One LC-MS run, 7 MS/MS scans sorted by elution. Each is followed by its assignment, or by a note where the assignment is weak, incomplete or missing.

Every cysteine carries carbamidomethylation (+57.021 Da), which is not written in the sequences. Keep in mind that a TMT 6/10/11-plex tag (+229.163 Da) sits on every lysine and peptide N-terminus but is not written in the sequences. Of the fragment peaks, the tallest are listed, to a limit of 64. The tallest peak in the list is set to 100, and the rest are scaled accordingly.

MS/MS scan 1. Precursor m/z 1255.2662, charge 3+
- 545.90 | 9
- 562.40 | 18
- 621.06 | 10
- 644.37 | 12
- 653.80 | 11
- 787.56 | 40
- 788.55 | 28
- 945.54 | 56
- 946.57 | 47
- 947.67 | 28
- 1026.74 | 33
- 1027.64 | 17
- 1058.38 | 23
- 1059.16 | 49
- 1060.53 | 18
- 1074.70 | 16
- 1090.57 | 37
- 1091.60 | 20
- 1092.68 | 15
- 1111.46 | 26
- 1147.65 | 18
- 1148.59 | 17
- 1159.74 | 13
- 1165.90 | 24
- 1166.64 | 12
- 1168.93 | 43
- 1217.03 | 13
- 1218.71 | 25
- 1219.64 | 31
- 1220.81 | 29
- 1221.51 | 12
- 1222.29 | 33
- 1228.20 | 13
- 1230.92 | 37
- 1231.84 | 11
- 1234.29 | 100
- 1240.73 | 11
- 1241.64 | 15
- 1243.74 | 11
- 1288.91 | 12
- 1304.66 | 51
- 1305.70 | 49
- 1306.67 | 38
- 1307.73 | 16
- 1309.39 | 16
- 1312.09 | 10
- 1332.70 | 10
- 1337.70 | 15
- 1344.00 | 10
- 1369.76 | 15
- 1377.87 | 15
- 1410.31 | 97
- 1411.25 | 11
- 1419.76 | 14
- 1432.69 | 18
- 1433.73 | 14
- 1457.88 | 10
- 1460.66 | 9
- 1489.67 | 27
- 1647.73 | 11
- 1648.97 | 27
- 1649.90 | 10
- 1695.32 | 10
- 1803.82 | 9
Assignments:
y7	945.54
b9	1304.66
b9 13C	1305.70
y5	787.56
b7	1090.57
y10	1218.71
y21 2+	1165.90
b17 2+	1058.38
b7 13C	1091.60
y8	1060.53
y9	1147.65
y3	562.40
b10	1432.69
y9 13C	1148.59
b10 13C	1433.73
b3	644.37
b7 2+	545.90
Sequence: REESPM(+15.99)DVDQPSPSAQDTQSIASDGTPQGEK selected as M+2 [favoured, 80%]

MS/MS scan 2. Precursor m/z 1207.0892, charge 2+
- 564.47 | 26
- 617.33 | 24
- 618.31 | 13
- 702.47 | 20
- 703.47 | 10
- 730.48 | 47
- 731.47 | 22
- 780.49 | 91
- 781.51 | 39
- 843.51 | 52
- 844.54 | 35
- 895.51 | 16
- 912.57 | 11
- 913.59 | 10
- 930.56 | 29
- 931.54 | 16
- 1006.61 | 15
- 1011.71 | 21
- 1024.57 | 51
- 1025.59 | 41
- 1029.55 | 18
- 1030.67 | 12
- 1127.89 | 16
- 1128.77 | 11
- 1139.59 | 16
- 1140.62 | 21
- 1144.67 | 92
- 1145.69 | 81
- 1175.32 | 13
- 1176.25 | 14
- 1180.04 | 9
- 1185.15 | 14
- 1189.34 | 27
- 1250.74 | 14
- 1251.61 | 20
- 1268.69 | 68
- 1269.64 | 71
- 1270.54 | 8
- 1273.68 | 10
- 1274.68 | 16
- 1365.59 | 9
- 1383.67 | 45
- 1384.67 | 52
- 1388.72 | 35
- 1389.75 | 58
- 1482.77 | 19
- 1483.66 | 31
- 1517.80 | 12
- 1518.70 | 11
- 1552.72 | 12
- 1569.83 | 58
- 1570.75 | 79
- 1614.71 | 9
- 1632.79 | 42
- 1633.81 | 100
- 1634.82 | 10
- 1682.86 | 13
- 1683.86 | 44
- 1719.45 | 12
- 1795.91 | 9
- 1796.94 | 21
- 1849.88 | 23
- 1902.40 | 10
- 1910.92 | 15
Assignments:
b9	1144.67
y5	780.49
b9 13C	1145.69
y9	1268.69
y12	1569.83
b6	843.51
y7	1024.57
b5	730.48
y10	1383.67
b13	1632.79
y7 13C	1025.59
y5 13C	781.51
b6 13C	844.54
b11	1388.72
b7	930.56
y3	564.47
b4	617.33
b5 13C	731.47
b8-H2O	1011.71
y9-NH3	1251.61
a5	702.47
y11	1482.77
b8	1029.55
y6	895.51
b7 13C	931.54
y8	1139.59
y13	1682.86
b4 13C	618.31
b12	1517.80
b8 13C	1030.67
y12-NH3	1552.72
b12 13C	1518.70
b7-H2O	912.57
b10	1273.68
y14	1795.91
b13-H2O	1614.71
y10-H2O	1365.59
Sequence: DGTNLLSVDEDEDSETSK selected as M+1 [secure, 99%]
PTMs: only the fixed ones; Protein's organism: Homo sapiens

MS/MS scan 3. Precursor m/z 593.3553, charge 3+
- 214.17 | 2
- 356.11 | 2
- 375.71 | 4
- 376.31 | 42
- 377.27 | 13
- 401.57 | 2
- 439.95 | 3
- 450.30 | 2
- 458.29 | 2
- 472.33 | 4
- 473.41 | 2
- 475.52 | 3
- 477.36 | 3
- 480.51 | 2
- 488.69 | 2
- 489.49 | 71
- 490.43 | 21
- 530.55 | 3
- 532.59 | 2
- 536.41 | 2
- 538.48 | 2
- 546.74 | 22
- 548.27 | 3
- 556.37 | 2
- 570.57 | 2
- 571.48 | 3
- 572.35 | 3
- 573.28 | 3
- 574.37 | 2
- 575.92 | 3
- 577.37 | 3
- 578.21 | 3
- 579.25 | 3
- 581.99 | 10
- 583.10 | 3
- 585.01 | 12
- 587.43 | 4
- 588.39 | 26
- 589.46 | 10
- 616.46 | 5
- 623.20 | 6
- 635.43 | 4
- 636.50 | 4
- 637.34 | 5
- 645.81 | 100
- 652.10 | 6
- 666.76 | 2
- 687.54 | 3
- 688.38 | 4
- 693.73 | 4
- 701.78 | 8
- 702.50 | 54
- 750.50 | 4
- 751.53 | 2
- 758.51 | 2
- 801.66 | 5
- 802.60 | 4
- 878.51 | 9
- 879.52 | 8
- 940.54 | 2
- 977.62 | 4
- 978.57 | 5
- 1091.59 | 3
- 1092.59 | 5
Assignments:
b9 2+	645.81
y2 or b6 2+	489.49
y1	376.31
y3	588.39
b7 2+	546.74
y1 13C	377.27
y3 13C	589.46
b5	878.51
y5	801.66
b2	472.33
b6	977.62
b3	635.43
b4	750.50
b7	1091.59
y4	687.54
y3-NH3	571.48
b4 13C	751.53
Sequence: EIYN(+0.98)QVNVVLK [probable, 95%]
PTMs: deamidation on N4; Precursor mass error: +2.8 ppm; Protein's organism: Homo sapiens

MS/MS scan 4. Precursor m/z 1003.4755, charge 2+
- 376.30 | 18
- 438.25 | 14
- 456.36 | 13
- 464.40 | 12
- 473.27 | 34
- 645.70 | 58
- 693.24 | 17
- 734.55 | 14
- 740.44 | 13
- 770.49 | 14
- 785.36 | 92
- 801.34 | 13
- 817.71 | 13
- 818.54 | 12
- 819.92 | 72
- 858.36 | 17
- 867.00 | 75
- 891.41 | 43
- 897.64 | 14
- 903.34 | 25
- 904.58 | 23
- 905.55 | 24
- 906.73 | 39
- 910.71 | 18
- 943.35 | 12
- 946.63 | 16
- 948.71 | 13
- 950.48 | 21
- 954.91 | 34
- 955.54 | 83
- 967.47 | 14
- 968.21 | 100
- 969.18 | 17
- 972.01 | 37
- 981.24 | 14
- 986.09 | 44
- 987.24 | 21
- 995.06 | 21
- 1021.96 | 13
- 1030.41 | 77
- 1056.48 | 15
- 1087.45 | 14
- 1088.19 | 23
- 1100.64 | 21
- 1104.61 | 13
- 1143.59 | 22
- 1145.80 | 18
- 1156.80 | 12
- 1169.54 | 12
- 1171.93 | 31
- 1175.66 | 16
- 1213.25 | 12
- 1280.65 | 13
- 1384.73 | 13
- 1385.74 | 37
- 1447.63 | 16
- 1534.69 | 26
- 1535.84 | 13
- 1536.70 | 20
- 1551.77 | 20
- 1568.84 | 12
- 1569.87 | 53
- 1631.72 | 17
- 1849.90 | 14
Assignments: no assignments
Sequence: no confident match

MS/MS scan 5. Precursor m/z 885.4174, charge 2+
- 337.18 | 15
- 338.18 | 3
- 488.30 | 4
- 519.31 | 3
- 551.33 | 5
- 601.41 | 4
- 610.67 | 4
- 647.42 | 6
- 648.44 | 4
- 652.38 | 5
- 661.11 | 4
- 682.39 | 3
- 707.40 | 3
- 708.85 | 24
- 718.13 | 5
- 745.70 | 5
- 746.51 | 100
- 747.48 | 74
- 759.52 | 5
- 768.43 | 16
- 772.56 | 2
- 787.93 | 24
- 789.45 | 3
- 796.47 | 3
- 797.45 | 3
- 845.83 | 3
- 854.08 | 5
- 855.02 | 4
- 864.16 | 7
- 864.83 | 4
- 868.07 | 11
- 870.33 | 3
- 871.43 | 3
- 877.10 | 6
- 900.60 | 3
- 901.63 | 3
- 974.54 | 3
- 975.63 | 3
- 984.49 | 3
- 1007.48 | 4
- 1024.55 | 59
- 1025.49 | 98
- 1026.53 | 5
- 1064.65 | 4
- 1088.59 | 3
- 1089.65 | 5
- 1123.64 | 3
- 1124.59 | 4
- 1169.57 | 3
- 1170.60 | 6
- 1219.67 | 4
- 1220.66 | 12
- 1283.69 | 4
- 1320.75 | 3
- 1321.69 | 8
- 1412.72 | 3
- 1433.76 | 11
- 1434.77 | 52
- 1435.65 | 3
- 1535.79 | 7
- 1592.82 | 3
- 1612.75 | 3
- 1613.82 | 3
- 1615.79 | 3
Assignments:
b5	746.51
y9	1024.55
y3	337.18
b11	1433.76
b4	647.42
y5	551.33
b9	1219.67
y9-NH3	1007.48
b7	974.54
y7	796.47
y10	1123.64
b8	1088.59
b3	519.31
b10	1320.75
y6	682.39
Sequence: MSAQVPMNMTITGC [secure, 99%]
PTMs: only the fixed ones; Precursor mass error: +1.1 ppm

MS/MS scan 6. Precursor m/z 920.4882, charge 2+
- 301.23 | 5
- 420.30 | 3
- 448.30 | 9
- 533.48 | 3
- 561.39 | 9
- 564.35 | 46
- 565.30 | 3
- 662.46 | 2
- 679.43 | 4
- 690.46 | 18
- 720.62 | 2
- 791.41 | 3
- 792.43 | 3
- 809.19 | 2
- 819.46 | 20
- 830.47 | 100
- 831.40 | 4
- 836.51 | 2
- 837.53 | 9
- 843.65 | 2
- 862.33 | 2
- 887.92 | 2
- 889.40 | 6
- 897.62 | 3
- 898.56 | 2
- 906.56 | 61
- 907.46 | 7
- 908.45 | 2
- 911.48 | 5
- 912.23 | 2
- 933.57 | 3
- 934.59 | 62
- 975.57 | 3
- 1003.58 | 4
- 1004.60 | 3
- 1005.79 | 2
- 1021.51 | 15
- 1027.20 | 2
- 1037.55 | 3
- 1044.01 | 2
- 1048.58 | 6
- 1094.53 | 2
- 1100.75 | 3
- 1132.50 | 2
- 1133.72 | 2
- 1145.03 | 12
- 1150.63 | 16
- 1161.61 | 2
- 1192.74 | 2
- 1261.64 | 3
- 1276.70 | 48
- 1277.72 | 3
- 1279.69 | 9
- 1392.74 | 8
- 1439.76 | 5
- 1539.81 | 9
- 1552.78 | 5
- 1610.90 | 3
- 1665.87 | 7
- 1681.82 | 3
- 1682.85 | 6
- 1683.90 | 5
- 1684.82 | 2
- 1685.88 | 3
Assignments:
b6	934.59
y7	906.56
b9	1276.70
y4	564.35
b5	819.46
b4	690.46
y9	1150.63
y8	1021.51
y10	1279.69
b2	448.30
b3	561.39
y12	1539.81
y11	1392.74
b12	1665.87
y7 13C	907.46
b7	1048.58
b10	1439.76
parent-H2O 2+	911.48
b11	1552.78
b1	301.23
y8-H2O	1003.58
y5	679.43
y10-H2O	1261.64
a2	420.30
a5	791.41
b9 13C	1277.72
a3	533.48
y4 13C	565.30
b8	1161.61
Sequence: AFLEEN(+0.98)NLDYIIR [probable, 90%]; or AFLEENN(+0.98)LDYIIR [outside chance, 10%]
PTMs: deamidation on N6; Precursor mass error: +0.1 ppm; Protein's organism: Homo sapiens

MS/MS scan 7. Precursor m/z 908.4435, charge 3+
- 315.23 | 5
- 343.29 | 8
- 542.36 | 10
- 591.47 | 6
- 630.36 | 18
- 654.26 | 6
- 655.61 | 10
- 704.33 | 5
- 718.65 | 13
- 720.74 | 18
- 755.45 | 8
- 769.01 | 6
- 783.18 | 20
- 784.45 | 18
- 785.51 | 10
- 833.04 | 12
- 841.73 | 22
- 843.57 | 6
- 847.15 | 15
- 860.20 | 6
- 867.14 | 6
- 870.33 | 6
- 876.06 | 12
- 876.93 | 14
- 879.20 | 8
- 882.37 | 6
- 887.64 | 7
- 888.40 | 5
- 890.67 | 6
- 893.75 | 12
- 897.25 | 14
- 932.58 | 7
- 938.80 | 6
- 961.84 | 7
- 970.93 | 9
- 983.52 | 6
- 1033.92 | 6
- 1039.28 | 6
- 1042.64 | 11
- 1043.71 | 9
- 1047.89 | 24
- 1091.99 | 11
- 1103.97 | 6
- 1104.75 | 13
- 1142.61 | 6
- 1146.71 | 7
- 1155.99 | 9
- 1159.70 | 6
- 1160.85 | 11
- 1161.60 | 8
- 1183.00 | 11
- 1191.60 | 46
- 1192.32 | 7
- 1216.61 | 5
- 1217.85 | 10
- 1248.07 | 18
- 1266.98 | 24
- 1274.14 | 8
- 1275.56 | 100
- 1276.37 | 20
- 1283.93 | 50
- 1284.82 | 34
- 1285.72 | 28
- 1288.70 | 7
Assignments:
b20 2+	1275.56
b16 2+	1047.89
y14 2+	841.73
b11 2+	783.18
y5	630.36
b5	784.45
y12 2+	720.74
b12 2+	847.15
b10 2+	718.65
b7	1042.64
y18 2+	1091.99
b18 2+	1160.85
b4	655.61
b19 2+	1217.85
b5 13C	785.51
b3	542.36
y16 2+	970.93
y19 2+	1155.99
b7 13C	1043.71
b1	343.29
b14 2+	932.58
y11	1288.70
y19-H2O 2+	1146.71
y10-NH3	1142.61
b17 2+	1103.97
y10	1159.70
a1	315.23
Sequence: IAQLEEELEEEQGNTELINDR, carrying a sodium ion in place of a proton (+21.982 Da) at an undetermined site [probable, 90%]
Protein's organism: Homo sapiens

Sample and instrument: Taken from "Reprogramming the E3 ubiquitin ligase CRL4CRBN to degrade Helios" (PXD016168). The sample is from Homo sapiens. Sample details: run type: fraction series; strain: Jurkat; material: cells; health: T-cell acute lymphoblastic leukemia cell line; time: 4 hours; tmt channels: vehicle (DMSO) x3, ALV1 1 µM, ALV2 1 µM; fraction: 23. Enzyme used for proteolysis: trypsin. The mass spectrometer used was Orbitrap Fusion Lumos, with CID as the fragmentation method. Fragment m/z values are accurate only to about 0.5.